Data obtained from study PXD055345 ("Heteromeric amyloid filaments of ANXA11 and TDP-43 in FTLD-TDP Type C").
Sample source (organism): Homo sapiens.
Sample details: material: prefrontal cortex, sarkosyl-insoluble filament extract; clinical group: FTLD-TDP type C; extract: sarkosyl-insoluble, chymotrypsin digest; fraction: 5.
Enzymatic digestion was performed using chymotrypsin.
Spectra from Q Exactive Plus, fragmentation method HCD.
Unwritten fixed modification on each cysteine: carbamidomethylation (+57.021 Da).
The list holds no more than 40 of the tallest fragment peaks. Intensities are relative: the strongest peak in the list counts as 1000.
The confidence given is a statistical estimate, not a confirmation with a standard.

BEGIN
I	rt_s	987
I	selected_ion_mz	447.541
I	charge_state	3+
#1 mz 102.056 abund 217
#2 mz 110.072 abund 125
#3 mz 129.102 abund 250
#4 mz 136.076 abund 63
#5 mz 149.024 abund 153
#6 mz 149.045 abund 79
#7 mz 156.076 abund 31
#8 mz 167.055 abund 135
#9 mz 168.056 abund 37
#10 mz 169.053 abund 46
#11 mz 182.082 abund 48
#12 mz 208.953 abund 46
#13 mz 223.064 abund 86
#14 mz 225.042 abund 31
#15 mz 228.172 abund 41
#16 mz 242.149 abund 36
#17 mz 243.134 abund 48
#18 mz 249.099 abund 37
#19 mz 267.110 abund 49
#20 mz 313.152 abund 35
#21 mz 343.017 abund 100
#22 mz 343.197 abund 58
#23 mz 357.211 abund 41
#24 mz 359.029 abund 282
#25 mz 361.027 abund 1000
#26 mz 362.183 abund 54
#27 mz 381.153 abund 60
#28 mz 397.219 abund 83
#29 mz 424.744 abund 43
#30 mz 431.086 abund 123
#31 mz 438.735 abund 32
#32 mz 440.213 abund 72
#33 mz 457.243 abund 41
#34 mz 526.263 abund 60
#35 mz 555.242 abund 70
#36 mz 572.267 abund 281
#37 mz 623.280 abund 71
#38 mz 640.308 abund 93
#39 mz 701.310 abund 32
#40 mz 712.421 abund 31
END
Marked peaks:
ion	m/z
y3	397.219
y4	526.263
y5	640.308
b2	228.172
b3	343.197
b4	457.243
b5	572.267
b6	701.310
y2-H2O	242.149
y2-NH3	243.134
y5-NH3	623.280
b4-NH3	440.213
b5-NH3	555.242
int(NEH)	381.153
E immonium	102.056
H immonium	110.072
Potential peptides:
1) KVDNDENEHQL	0.99
Intensity explained: 33% | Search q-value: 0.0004 | From protein: Nucleophosmin (NPM1, P06748) | Position in protein: 32-42 | Taxon: Homo sapiens | Neutral mass: 1339.601 Da